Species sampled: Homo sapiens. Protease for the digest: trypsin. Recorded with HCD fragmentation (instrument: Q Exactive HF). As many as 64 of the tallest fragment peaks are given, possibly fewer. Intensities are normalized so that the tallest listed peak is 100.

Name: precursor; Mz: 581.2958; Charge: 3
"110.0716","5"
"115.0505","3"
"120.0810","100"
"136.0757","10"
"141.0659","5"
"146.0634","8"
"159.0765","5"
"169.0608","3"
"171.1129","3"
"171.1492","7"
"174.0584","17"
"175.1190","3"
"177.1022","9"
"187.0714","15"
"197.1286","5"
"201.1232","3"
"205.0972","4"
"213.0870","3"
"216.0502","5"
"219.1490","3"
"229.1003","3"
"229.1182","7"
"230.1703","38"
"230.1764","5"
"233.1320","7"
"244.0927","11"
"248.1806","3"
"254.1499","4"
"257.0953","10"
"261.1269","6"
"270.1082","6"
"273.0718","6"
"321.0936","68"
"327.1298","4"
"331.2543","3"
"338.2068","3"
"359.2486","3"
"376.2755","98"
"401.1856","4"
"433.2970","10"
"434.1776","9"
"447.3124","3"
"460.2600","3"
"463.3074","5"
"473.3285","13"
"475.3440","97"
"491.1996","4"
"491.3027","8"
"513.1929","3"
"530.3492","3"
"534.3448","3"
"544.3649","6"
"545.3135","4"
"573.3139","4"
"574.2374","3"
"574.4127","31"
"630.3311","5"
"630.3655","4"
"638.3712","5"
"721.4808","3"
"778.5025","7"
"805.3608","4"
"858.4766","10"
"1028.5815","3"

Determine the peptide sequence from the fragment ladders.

Precursor at m/z 581.2958 and 3+, hence neutral mass 1740.866 Da.

y ladder, read from the C-terminal end, beginning with water plus a proton (19.018):
y1 376.2755: +357.2577 = K(+229.16)
y2 475.3440: +99.0685 = V
y3 574.4127: +99.0687 = V
y4 721.4808: +147.0681 = F
y5 778.5025: +57.0217 = G
Whole peptide (MH+) minus the last y ion: 963.37 = an unread stretch

b series, read from the N-terminus, beginning at a proton (1.007):
b1 174.0584: +173.0511 = M with the terminal +42.01
b2 321.0936: +147.0352 = M(+15.99)
b3 434.1776: +113.0840 = L/I
b4 491.1996: +57.0220 = G

Across the two ladders, b 491.1996 to the complement of y 778.5025: 473.18 = an unread stretch

These steps get as far as (ac)-MM(ox)LG[gap 473.18]GFVVK(tmt), leaving the gaps open. L stands for leucine or isoleucine, which have the same mass.

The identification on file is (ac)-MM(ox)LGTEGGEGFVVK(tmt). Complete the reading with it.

473.18 = TEGGE (calculated 473.176)
The peptide's calculated mass is 1740.863 Da.

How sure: highly likely, 95%
Peak identities: internal GG = 115.0505, imm F = 120.0810, internal GT-H2O = 141.0659, a1 = 146.0634, internal GT = 159.0765, internal EG-H2O = 169.0608, internal LG = 171.1129, b1 = 174.0584, internal GF-CO = 177.1022, internal EG = 187.0714, internal GF = 205.0972, intact tag = 230.1703, internal M(ox)L-CO = 233.1320, internal EGG = 244.0927, b2-CH4SO = 257.0953, internal M(ox)L = 261.1269, b2 = 321.0936, y1-NH3 = 359.2486, y1 = 376.2755, b3 = 434.1776, y2 = 475.3440, b4 = 491.1996, b5-H2O = 574.2374, y3 = 574.4127, y4 = 721.4808, y5 = 778.5025